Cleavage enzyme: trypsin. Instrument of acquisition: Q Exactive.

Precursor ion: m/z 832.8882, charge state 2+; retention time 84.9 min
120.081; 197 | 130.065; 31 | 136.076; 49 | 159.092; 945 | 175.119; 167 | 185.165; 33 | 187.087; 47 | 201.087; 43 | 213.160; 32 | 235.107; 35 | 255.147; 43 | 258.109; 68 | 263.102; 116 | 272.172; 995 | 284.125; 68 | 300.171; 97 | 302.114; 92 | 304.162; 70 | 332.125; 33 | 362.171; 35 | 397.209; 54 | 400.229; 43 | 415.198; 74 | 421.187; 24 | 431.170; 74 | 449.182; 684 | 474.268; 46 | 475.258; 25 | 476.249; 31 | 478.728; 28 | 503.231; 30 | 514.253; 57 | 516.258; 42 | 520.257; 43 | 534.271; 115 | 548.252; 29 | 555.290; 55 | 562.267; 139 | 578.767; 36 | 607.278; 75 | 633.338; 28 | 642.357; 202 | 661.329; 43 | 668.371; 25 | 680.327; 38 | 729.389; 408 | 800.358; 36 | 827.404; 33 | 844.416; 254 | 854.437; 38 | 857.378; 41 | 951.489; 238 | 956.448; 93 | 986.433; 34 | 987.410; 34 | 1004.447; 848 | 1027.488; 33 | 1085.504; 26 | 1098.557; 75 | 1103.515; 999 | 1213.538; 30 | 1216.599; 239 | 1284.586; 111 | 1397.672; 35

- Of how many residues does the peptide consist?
  A total of 14 residues.

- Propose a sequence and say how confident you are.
  FDWIVC[+57.0215]DSPAGIER
Reliability: 99%

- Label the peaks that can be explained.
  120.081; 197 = imm. F | 130.065; 31 = ? | 136.076; 49 = ? | 159.092; 945 = imm. W | 175.119; 167 = y1 | 185.165; 33 = internal IV-CO | 187.087; 47 = ? | 201.087; 43 = ? | 213.160; 32 = internal IV | 235.107; 35 = a2 | 255.147; 43 = ? | 258.109; 68 = ? | 263.102; 116 = b2 | 272.172; 995 = ? | 284.125; 68 = ? | 300.171; 97 = internal WI | 302.114; 92 = internal DW | 304.162; 70 = y2 | 332.125; 33 = ? | 362.171; 35 = ? | 397.209; 54 = ? | 400.229; 43 = ? | 415.198; 74 = internal DWI | 421.187; 24 = a3 | 431.170; 74 = b3-H2O | 449.182; 684 = b3 | 474.268; 46 = y4 | 475.258; 25 = ? | 476.249; 31 = ? | 478.728; 28 = ? | 503.231; 30 = ? | 514.253; 57 = ? | 516.258; 42 = ? | 520.257; 43 = ? | 534.271; 115 = a4 | 548.252; 29 = ? | 555.290; 55 = ? | 562.267; 139 = b4 | 578.767; 36 = ? | 607.278; 75 = ? | 633.338; 28 = a5 | 642.357; 202 = y6 | 661.329; 43 = b5 | 668.371; 25 = ? | 680.327; 38 = ? | 729.389; 408 = y7 | 800.358; 36 = ? | 827.404; 33 = ? | 844.416; 254 = y8 | 854.437; 38 = ? | 857.378; 41 = ? | 951.489; 238 = ? | 956.448; 93 = ? | 986.433; 34 = y9-H2O | 987.410; 34 = ? | 1004.447; 848 = y9 | 1027.488; 33 = ? | 1085.504; 26 = y10-H2O | 1098.557; 75 = ? | 1103.515; 999 = y10 | 1213.538; 30 = ? | 1216.599; 239 = y11 | 1284.586; 111 = ? | 1397.672; 35 = ?
Probable co-eluting peptide: IGHETFDGVAEGAIFPGELPADPR (3+, m/z 832.41): 272.172 is y2; 555.290 is y5; 668.371 is y6; 800.358 is b7; 854.437 is y8; 857.378 is b8; 951.489 is y9; 956.448 is b9; 1027.488 is b10; 1098.557 is y10; 1284.586 is b13; 1397.672 is b14